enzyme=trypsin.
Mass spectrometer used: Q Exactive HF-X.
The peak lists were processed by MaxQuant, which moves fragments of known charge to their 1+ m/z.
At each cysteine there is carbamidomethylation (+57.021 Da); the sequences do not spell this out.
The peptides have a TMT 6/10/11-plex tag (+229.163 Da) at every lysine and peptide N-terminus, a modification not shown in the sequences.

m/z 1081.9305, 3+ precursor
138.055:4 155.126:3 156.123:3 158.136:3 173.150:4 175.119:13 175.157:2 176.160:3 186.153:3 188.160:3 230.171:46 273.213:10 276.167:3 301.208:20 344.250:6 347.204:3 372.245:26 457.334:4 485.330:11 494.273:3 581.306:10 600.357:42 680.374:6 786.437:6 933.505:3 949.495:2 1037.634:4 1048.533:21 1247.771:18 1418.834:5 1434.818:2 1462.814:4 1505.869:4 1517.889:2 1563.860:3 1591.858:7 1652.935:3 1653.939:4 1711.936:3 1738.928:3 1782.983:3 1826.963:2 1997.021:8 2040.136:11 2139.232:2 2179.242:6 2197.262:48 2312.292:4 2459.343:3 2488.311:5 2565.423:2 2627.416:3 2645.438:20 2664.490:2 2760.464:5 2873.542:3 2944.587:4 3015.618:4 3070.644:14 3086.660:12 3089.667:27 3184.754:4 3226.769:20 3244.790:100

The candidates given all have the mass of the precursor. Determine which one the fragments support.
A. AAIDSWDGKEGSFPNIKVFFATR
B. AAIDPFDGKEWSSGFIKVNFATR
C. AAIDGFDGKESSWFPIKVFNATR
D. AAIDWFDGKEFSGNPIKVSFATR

It is D, AAIDWFDGKEFSGNPIKVSFATR. Count the b and y ions that match: 8 for A, 8 for B, 8 for C and 23 for D.

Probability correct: 99%
Fragment annotation: 175.119 is y1, 276.167 is y2, 347.204 is y3, 494.273 is y4, 581.306 is y5, 680.374 is y6, 1037.634 is y7, 1247.771 is y9, 1418.834 is y11, 1505.869 is y12, 1652.935 is y13, 2139.232 is y15, 301.208 is b1, 372.245 is b2, 485.330 is b3, 600.357 is b4, 786.437 is b5, 933.505 is b6, 1048.533 is b7, 1462.814 is b9, 1591.858 is b10, 1738.928 is b11, 1997.021 is b14, 2179.242 is y16-NH3, 2627.416 is y19-NH3, 273.213 is a1, 344.250 is a2, 457.334 is a3, 1434.818 is a9, 1563.860 is a10, 230.171 is whole tag, 1653.939 is y13 isotope